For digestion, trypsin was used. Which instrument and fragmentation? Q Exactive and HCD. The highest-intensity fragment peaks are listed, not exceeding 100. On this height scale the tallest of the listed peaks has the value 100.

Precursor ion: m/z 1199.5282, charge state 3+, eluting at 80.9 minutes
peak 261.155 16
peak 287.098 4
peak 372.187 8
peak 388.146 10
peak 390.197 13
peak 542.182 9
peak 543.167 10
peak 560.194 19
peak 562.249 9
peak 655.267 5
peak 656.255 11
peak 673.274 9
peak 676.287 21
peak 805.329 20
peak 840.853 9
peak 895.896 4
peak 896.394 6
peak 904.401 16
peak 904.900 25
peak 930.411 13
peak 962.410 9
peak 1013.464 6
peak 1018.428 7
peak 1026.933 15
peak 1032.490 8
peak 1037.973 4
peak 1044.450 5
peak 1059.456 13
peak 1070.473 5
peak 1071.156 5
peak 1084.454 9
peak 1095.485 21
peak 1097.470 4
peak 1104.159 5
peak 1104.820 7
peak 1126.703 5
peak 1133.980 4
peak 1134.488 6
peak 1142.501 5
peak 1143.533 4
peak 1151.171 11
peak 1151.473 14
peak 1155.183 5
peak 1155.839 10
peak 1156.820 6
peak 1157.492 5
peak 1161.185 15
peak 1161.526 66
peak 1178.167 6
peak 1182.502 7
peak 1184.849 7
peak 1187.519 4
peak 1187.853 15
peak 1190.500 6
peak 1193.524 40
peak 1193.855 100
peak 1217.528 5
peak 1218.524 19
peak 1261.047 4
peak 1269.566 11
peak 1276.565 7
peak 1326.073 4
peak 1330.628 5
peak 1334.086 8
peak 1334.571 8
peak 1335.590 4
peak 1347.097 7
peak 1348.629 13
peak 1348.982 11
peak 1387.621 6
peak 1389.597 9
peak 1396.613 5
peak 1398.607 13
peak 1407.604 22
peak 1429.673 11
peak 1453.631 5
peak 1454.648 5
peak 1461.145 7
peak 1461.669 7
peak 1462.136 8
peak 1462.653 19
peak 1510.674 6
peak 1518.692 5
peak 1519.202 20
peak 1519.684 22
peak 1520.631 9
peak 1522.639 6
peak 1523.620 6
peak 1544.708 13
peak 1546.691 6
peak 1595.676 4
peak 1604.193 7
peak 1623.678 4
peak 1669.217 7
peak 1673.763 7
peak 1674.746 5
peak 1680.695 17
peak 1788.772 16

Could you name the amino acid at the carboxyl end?
K, that is, lysine.

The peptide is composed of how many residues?
It has 33 residues.

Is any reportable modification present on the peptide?
No, there is none to report.

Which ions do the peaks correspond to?
1193.855: precursor-NH3^3+
1161.526: y10
1193.524: precursor-H2O^3+
904.900: y16^2+
1407.604: y12
676.287: y6
1095.485: b21^2+
805.329: y7
1519.202: y27^2+
1462.653: y26^2+
1218.524: b23^2+
560.194: b6
1680.695: y15
261.155: y2
1788.772: b17
904.401: y8
1161.185: y32^3+
1026.933: y18^2+
1059.456: b10
1398.607: y25^2+
390.197: y3
930.411: b9
1544.708: b15
656.255: b7-NH3
1269.566: y23^2+
1429.673: b14
388.146: b4
543.167: b6-NH3
962.410: y17^2+
1389.597: y12-H2O
562.249: y5
1084.454: y19^2+
840.853: y15^2+
542.182: b6-H2O
673.274: b7
1334.086: y24^2+
1032.490: y9
372.187: y3-H2O
1018.428: y18-NH3^2+
1461.145: b27^2+
1604.193: b30^2+
1276.565: y11
1673.763: b16
1347.097: b25^2+
1522.639: y13
1134.488: y20^2+ iso1
1546.691: b29^2+
1387.621: b26-H2O^2+
896.394: y16-NH3^2+
1510.674: y27-NH3^2+
1330.628: b13
655.267: b7-H2O
1104.159: y30^3+
1396.613: b26^2+
1217.528: b12
1453.631: y26-H2O^2+
1261.047: y23-NH3^2+
1143.533: y10-H2O
895.896: y16-H2O^2+
1595.676: b30-NH3^2+
1623.678: y14
1037.973: b20^2+
1133.980: y20^2+
287.098: b3

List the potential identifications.
DGNTGDIKEEGTLVDEDKGTDMDEKVENGDENK - 0.99